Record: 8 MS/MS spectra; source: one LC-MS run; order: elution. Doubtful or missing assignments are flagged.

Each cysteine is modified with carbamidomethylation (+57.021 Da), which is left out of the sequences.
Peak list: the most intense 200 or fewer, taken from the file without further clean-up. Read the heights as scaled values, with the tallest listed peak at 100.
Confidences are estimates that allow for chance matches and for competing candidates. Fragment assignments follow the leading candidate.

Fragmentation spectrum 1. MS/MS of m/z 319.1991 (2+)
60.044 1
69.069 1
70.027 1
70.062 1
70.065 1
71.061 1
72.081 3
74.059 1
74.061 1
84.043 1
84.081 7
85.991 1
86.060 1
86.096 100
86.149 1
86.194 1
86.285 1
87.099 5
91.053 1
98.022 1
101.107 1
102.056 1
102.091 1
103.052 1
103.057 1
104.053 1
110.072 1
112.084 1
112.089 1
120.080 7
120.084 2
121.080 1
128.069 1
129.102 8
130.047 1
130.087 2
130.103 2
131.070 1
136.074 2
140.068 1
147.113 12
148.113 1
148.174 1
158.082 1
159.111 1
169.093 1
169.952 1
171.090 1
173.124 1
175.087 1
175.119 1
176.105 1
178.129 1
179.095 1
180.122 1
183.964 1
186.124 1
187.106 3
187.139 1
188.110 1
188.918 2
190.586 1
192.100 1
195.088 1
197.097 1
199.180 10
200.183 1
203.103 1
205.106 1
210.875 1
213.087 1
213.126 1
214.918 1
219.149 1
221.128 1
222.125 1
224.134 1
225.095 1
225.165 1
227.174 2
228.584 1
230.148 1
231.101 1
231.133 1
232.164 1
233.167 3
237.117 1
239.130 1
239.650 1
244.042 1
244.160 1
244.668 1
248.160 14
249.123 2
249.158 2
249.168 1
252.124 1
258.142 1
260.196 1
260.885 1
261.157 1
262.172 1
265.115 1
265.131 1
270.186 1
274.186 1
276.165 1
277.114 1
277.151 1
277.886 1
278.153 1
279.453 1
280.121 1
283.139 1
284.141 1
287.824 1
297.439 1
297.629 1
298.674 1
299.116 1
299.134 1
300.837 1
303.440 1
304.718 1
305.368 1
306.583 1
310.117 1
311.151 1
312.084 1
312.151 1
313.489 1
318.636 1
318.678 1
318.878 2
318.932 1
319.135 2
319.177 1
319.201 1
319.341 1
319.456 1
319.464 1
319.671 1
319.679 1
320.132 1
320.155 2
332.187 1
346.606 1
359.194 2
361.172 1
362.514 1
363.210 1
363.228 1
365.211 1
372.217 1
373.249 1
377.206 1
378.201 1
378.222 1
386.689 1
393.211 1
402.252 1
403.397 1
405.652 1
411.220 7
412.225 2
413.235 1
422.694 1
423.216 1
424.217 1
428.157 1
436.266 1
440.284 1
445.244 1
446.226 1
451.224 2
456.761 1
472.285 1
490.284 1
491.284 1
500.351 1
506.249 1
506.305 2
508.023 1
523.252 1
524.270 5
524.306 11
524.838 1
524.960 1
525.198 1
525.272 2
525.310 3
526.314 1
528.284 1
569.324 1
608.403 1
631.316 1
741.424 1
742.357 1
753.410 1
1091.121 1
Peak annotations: nothing assigned
Ranked matches: none found

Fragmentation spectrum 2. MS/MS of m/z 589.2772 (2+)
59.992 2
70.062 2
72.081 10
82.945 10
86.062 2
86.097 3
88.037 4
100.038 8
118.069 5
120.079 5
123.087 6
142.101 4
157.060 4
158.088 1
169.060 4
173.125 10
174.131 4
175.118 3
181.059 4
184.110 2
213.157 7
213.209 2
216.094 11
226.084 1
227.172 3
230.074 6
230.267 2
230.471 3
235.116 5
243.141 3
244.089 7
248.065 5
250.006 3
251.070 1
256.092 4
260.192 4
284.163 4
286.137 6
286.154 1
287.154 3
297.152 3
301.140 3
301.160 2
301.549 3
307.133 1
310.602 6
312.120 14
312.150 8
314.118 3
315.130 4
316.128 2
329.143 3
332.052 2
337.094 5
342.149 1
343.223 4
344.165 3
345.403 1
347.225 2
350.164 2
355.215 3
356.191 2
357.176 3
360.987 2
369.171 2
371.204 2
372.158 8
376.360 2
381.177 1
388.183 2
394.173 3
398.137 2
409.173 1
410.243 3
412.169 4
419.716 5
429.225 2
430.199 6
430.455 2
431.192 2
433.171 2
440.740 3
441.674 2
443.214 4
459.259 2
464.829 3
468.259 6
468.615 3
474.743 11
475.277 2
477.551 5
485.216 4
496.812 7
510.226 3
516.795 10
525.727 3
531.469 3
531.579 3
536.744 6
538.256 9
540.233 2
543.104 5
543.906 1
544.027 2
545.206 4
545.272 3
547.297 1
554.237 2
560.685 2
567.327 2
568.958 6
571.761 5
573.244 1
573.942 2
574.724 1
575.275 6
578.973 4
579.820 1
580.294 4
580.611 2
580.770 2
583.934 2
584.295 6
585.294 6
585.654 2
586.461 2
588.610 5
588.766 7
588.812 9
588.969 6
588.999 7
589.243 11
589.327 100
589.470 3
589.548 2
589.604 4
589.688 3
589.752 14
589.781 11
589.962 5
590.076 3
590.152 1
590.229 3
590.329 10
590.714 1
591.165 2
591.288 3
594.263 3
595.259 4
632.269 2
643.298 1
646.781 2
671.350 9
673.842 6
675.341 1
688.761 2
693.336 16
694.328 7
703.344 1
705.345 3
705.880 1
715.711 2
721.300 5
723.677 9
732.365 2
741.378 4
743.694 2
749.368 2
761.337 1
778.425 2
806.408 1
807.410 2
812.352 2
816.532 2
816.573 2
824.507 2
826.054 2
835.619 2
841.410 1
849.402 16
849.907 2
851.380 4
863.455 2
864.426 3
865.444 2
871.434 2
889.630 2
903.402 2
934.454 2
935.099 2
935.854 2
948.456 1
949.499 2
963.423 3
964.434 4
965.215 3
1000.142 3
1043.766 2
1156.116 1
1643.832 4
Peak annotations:
693.34 y_6
216.09 a_2
72.08 Imm-V
372.16 b_4
244.09 b_2
584.30 b_6
315.13 b_3
175.12 y_1
594.26 y_5
86.10 Imm-L/I
580.77 parent-NH3++
806.41 y_7
226.08 b_2-H2O
Ranked matches:
- NEAGIVSCTAR (long shot, 35%)

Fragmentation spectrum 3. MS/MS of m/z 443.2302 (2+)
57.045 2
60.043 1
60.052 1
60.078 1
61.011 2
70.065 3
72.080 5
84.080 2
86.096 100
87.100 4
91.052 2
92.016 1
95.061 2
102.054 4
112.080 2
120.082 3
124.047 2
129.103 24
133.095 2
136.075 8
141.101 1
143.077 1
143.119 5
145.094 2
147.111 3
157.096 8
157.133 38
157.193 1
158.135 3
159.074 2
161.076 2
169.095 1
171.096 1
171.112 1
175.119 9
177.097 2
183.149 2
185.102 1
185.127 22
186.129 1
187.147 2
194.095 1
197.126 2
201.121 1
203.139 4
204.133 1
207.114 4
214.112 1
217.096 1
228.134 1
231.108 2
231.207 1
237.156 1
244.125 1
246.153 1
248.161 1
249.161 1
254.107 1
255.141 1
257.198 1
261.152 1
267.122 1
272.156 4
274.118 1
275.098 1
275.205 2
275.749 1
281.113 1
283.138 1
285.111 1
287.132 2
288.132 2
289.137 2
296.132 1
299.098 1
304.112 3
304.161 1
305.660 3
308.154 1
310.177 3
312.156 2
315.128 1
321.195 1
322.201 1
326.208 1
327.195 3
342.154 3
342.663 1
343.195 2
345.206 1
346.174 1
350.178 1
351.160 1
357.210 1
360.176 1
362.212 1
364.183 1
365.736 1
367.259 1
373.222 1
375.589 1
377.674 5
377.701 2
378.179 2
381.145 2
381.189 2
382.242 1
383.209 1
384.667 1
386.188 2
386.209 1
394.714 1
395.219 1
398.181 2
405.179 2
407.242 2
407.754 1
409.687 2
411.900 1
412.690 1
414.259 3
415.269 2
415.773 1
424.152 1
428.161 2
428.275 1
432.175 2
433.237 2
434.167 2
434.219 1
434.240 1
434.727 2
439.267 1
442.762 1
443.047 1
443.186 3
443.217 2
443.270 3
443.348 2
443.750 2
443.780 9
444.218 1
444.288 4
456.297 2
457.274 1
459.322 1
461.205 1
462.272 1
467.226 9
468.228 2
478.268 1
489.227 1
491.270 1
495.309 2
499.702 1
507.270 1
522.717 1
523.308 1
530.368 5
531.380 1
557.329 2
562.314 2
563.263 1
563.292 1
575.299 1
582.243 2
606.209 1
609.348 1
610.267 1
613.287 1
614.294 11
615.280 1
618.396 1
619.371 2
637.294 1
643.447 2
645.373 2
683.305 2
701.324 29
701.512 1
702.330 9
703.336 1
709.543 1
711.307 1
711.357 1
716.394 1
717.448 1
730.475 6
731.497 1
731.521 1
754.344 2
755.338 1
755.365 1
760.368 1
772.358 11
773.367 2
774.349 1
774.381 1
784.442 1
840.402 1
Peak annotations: nothing assigned
Ranked matches: unassigned

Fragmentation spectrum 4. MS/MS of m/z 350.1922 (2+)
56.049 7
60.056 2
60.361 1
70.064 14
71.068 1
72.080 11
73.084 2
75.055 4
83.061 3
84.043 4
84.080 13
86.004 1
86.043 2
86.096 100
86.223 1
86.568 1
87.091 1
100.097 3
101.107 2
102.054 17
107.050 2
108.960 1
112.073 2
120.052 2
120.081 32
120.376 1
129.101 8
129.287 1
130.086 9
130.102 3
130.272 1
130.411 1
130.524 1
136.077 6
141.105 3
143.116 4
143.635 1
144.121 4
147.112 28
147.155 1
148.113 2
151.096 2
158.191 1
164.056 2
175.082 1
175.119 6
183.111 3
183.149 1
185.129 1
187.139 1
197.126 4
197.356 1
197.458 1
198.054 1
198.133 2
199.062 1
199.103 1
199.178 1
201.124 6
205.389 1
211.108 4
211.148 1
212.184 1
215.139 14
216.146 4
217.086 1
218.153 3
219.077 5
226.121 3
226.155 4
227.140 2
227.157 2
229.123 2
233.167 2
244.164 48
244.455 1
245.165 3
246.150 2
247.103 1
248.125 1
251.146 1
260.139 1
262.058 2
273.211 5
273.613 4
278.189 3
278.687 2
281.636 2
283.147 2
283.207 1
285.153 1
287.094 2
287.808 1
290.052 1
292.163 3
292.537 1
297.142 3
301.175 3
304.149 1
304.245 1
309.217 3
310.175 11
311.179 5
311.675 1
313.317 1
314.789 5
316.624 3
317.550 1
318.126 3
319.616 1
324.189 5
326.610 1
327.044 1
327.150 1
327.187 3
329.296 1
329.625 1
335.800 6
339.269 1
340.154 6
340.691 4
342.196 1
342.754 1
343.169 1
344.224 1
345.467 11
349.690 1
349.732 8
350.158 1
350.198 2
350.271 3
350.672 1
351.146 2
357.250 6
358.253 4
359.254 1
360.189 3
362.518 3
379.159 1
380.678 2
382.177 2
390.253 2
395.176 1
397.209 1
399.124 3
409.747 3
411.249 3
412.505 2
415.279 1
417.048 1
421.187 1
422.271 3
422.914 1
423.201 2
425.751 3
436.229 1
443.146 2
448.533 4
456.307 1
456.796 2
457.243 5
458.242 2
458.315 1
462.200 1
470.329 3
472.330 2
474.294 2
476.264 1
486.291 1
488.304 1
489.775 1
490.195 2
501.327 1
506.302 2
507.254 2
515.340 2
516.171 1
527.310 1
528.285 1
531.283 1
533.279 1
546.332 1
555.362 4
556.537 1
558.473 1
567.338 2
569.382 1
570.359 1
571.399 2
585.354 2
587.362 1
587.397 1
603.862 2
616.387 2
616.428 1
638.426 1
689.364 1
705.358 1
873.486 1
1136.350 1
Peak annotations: nothing assigned
Ranked matches: no peptide assigned

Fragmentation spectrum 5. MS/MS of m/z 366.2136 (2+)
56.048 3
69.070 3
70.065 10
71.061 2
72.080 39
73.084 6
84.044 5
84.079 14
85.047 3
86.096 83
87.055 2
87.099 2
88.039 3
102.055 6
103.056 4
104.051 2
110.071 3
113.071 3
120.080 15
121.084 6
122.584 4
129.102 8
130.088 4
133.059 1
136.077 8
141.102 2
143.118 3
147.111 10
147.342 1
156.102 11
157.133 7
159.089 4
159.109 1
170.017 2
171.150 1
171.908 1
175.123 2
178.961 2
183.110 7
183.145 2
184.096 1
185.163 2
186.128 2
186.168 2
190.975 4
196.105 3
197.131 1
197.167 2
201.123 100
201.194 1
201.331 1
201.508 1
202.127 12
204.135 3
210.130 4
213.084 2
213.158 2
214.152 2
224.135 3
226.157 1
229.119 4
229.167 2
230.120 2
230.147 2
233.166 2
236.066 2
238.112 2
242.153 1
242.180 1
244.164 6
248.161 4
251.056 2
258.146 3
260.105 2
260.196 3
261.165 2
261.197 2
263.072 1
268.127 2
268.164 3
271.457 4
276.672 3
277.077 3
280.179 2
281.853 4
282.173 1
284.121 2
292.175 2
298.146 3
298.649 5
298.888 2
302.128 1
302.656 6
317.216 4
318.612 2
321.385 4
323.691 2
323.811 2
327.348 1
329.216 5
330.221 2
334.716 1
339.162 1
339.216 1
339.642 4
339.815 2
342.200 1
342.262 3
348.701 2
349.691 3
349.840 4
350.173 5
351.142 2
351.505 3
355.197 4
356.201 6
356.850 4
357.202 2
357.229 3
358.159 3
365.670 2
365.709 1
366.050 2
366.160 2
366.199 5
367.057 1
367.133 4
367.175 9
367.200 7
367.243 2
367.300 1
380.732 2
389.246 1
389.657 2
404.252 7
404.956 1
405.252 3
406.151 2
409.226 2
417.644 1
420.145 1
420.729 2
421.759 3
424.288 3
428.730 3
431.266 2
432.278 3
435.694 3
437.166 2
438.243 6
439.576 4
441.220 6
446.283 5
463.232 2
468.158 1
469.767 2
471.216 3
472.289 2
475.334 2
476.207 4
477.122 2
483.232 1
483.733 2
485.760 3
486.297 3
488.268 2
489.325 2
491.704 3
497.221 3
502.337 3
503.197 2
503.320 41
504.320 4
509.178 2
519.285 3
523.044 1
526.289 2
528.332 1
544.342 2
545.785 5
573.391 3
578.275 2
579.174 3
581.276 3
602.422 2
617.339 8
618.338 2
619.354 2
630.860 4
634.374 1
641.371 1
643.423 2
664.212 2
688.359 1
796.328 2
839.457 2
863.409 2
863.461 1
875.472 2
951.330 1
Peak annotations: nothing assigned
Ranked matches: unidentified

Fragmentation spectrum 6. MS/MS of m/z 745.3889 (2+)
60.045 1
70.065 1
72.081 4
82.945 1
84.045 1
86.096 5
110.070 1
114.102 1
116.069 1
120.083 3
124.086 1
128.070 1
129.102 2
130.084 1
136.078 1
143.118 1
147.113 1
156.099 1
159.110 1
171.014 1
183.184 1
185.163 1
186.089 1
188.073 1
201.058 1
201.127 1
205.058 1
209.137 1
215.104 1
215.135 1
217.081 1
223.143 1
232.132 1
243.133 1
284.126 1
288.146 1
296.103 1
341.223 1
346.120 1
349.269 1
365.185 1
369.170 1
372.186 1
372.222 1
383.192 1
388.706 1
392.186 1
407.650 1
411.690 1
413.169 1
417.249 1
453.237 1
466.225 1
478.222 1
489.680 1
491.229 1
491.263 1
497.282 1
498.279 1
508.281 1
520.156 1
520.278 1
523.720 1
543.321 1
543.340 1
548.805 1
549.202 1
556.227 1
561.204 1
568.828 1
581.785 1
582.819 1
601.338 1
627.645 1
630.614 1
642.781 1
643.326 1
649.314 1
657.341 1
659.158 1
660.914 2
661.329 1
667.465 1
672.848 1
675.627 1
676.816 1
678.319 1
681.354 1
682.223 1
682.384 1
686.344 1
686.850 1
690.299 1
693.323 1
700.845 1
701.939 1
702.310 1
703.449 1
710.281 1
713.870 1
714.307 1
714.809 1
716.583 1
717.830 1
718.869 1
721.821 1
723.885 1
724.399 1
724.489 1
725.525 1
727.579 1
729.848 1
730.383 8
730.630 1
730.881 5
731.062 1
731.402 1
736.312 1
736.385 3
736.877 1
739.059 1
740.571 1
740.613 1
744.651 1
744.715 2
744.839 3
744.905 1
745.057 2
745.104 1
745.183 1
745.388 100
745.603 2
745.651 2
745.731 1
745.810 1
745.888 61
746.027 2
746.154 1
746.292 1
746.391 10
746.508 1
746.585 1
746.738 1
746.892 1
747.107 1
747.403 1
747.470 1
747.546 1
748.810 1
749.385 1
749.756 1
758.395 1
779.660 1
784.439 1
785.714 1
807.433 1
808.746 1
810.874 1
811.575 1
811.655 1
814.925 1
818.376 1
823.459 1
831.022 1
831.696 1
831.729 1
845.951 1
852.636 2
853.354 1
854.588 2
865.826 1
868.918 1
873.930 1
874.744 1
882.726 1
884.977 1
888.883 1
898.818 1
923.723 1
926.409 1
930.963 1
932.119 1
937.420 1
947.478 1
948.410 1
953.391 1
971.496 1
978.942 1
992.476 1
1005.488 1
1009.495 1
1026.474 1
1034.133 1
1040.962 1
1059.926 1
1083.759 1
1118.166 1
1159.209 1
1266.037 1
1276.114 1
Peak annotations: nothing assigned
Ranked matches: not identified

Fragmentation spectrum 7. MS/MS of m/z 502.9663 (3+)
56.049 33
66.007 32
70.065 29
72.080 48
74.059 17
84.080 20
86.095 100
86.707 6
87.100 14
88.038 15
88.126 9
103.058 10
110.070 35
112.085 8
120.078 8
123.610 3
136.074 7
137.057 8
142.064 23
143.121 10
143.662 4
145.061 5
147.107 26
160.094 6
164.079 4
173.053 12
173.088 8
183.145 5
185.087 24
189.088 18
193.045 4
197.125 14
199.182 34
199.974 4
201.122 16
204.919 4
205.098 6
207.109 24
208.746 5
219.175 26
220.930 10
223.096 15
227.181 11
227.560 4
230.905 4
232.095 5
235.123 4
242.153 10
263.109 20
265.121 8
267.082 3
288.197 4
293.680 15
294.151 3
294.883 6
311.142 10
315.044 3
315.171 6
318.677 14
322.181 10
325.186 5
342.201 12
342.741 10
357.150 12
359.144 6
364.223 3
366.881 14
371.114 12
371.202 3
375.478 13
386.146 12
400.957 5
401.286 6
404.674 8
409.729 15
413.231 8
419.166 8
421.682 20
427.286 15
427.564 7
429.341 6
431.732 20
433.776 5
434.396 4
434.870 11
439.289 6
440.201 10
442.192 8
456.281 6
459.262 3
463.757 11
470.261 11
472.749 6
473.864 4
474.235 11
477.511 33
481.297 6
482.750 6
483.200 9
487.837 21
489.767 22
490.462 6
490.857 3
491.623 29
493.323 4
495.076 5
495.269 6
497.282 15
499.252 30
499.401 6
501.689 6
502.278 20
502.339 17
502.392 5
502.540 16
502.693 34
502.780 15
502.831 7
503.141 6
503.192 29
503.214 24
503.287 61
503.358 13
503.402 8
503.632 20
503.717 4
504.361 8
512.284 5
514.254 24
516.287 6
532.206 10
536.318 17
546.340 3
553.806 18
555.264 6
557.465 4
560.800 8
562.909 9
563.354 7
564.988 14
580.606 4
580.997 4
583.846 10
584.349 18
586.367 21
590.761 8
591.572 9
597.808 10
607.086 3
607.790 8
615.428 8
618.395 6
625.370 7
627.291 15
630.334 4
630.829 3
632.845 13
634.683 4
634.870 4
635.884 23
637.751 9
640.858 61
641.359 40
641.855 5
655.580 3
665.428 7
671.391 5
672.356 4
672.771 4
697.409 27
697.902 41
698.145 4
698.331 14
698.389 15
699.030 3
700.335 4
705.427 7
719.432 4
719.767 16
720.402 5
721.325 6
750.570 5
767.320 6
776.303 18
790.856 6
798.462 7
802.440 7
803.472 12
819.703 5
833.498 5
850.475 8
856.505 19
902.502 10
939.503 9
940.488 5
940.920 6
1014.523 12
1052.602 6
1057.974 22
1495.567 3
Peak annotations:
86.10 Imm-L/I
640.86 y_10++
641.36 y_10++ iso1
110.07 Imm-H
199.18 a_2
497.28 parent-NH3+++
88.04 Imm-D
87.10 Imm-L/I iso1
342.20 b_3
470.26 y_7++
112.09 Imm-R-NH3
705.43 b_6
1052.60 y_8
641.86 y_10++ iso2
Ranked matches:
- LLDLLHLQLICR (toss-up, 50%)

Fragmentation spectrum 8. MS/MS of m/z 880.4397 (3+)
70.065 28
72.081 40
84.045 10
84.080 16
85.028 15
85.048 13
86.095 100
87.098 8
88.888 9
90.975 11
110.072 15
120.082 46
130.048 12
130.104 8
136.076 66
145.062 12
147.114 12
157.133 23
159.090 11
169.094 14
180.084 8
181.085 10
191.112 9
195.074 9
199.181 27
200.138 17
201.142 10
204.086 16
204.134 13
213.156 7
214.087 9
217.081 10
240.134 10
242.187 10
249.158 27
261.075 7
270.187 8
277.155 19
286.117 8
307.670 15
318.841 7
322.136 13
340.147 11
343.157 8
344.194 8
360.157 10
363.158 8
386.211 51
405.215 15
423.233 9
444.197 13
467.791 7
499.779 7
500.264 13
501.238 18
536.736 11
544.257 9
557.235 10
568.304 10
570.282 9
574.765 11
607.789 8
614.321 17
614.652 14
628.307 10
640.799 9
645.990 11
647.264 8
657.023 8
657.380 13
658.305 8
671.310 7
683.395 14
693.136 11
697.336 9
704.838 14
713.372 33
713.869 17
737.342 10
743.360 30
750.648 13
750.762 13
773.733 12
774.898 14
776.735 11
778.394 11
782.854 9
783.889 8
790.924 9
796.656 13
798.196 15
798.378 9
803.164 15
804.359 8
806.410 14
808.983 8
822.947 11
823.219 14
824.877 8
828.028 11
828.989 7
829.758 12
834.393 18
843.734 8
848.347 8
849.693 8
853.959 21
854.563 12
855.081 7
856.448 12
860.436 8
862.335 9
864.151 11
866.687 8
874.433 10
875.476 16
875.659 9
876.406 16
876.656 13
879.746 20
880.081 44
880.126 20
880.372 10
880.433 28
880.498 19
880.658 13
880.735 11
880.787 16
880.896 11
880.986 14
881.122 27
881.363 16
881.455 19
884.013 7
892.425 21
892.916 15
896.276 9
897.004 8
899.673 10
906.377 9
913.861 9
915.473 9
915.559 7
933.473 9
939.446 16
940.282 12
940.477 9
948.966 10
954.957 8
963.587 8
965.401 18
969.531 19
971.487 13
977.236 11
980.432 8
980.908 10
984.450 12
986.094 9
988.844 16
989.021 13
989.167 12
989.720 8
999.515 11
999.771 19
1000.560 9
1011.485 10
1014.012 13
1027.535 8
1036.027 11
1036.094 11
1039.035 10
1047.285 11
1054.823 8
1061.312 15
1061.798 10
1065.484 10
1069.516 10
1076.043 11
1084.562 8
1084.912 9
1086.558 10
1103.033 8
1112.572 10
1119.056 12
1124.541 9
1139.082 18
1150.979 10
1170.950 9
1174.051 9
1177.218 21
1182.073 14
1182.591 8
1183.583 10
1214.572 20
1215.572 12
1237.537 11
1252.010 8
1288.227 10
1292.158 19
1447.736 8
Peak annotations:
86.10 Imm-L/I
136.08 Imm-Y
386.21 y_3
120.08 Imm-F
713.37 y_12++
743.36 y_6
70.07 Imm-P
880.43 parent+++
249.16 a_2
892.43 b_15++
1214.57 b_10
277.16 b_2
969.53 y_8
501.24 y_4
713.87 y_12++ iso1
614.32 y_5
110.07 Imm-H
307.67 y_5++
806.41 y_14++
704.84 b_12++
1182.07 y_20++
856.45 y_7
1215.57 b_10 iso1
778.39 b_13++
159.09 Imm-W
948.97 b_16++
874.43 parent-H2O+++
84.05 Imm-E-H2O
607.79 b_10++
1084.56 y_9
87.10 Imm-L/I iso1
Ranked matches:
- YLSDWILHGEPPFDLIELDPNR (near certain, 99%)

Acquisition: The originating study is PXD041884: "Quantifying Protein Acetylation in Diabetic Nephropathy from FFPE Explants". The analysed material came from Homo sapiens. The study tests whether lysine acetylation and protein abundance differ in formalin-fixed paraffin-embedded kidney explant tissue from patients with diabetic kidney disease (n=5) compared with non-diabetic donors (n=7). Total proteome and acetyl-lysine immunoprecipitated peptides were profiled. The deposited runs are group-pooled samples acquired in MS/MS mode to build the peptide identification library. Recorded for this sample: material: kidney explant tissue (formalin-fixed paraffin-embedded); clinical group: non-diabetic control. Digestion protease: trypsin. The measurements used 6550 iFunnel Q-TOF LC/MS as the mass spectrometer and CID for fragmentation.